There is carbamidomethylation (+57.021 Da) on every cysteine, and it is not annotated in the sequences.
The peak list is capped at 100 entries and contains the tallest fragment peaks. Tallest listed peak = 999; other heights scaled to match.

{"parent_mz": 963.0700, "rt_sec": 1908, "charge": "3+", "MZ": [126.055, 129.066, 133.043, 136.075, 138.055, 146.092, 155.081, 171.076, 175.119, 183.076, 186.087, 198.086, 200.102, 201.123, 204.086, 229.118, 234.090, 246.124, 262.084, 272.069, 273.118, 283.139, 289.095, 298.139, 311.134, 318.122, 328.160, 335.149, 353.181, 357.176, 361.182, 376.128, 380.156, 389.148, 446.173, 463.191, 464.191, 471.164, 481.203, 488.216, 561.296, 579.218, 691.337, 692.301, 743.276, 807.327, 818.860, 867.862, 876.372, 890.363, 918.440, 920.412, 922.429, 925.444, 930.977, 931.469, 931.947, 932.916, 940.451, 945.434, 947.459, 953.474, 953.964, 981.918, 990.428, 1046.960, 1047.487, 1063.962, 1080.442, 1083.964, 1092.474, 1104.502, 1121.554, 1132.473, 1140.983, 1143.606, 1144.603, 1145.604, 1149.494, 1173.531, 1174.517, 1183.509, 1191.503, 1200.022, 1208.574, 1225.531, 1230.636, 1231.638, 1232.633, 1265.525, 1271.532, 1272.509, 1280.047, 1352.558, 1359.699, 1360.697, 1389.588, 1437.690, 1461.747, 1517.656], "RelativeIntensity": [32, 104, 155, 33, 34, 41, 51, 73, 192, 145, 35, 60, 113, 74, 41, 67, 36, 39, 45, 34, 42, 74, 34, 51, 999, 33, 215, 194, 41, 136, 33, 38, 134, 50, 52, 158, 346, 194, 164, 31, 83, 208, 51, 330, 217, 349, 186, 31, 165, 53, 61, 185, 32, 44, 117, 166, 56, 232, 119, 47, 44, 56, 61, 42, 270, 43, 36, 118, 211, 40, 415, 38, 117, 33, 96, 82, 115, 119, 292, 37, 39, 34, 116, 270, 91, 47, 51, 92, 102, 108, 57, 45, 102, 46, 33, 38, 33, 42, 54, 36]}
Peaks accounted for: y1 = 175.12; y2 = 335.15; y3 = 464.19; y4 = 579.22; y5 = 692.30; y6 = 807.33; y7 = 920.41; y8 = 1080.44; y10 = 1265.53; y11 = 1352.56; y13^2+ = 818.86; y14^2+ = 876.37; y15^2+ = 932.92; y16^2+ = 990.43; y17^2+ = 1063.96; y18^2+ = 1092.47; y19^2+ = 1149.49; y20^2+ = 1200.02; b2 = 200.10; b3 = 328.16; y2-NH3 = 318.12; y14-NH3^2+ = 867.86; y16-NH3^2+ = 981.92; y18-NH3^2+ = 1083.96; y19-NH3^2+ = 1140.98; y20-NH3^2+ = 1191.50; b2-NH3 = 183.08; b3-NH3 = 311.13; b4-NH3 = 471.16; b7-NH3 = 743.28; b12-NH3 = 1389.59; internal-GQ = 186.09; internal-DL-CO = 201.12; internal-DL = 229.12; internal-CT-CO = 234.09; internal-CT = 262.08; internal-TNG = 273.12; internal-QC = 289.10; internal-CTN = 376.13; internal-CLD = 389.15; imm C(cam) = 133.04
ID: QAQCTNGFDLDRQSGQCLDIDECR at M+1 [65%] / Q[Deamidated]AQCTNGFDLDRQSGQCLDIDECR [15%]
Protein: Fibulin-5 (FBLN5, Q9UBX5)

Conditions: Taxon: Homo sapiens. Conditions of this sample: material: urine; clinical group: healthy; extract: protein fraction (ultrafiltration retentate, digested); fraction: fraction 3-5; method: LC-MS/MS, Q Exactive. Acquired with HCD fragmentation.